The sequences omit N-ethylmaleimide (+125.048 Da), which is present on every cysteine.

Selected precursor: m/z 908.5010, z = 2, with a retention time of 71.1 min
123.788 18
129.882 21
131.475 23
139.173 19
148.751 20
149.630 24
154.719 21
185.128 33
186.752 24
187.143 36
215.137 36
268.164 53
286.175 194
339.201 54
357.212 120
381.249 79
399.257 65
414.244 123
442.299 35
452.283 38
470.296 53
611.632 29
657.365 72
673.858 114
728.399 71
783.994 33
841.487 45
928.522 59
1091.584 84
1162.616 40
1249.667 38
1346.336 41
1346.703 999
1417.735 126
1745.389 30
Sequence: AITLAPSAYSLASGVPAAR - 0.99
Mass error: -0.9 ppm
Residues the ladder does not order: A1-I2, P6-S7, S13-V15, P16-R19
Assigned peaks:
* 185.128 = b(2)
* 187.143 = int IT-CO
* 215.137 = int IT
* 268.164 = b(3)-H2O
* 286.175 = b(3)
* 339.201 = int VPAA
* 381.249 = b(4)-H2O
* 399.257 = b(4)
* 414.244 = y(4)
* 442.299 = a(5)
* 452.283 = b(5)-H2O
* 470.296 = b(5)
* 657.365 = y(7)
* 673.858 = y(14)²⁺
* 728.399 = y(8)
* 841.487 = y(9)
* 928.522 = y(10)
* 1091.584 = y(11)
* 1162.616 = y(12)
* 1346.703 = y(14)
* 1417.735 = y(15)

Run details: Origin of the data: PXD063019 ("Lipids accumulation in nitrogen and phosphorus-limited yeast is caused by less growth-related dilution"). Organisms in this study: Yarrowia lipolytica and Rhodotorula toruloides. Experimental condition: strain: IFO0880; material: cells; method: label-free data-dependent acquisition, Orbitrap Fusion Lumos. The enzyme used for digestion was trypsin. Peptide fragmentation: HCD.